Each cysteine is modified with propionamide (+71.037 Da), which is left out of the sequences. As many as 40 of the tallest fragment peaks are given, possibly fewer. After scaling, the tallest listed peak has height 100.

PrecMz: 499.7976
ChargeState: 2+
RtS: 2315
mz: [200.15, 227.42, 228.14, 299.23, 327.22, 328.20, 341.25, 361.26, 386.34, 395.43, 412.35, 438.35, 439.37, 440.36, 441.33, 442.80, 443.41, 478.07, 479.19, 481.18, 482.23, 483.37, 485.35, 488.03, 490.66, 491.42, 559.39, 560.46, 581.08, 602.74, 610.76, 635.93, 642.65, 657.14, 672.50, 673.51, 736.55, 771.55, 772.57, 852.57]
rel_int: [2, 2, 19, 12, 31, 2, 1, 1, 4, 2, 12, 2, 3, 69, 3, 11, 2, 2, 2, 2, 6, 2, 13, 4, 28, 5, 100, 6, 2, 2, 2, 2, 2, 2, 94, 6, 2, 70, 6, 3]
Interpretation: GGIVLPDTVK 99%
PTMs: none | Matched intensity: 88% | Cleavages seen: 5 of 9 | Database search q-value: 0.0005 | Residues whose order the peaks leave open: P6-V9
Interpreted peaks: 559.39 -> y5, 672.50 -> y6, 771.55 -> y7, 440.36 -> b5, 327.22 -> b4, 490.66 -> parent-H2O++, 228.14 -> b3, 412.35 -> a5, 299.23 -> a4, 442.80 -> y8++, 673.51 -> y6 13C, 772.57 -> y7 13C, 560.46 -> y5 13C, 386.34 -> y7++, 852.57 -> b9, 441.33 -> b5 13C, 200.15 -> a3

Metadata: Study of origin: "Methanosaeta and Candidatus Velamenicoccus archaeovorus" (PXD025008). Digestion enzyme: trypsin. Mass spectrometer: LTQ Orbitrap Velos. Fragmentation method: CID. Fragment masses are of low resolution, good to about 0.5 m/z.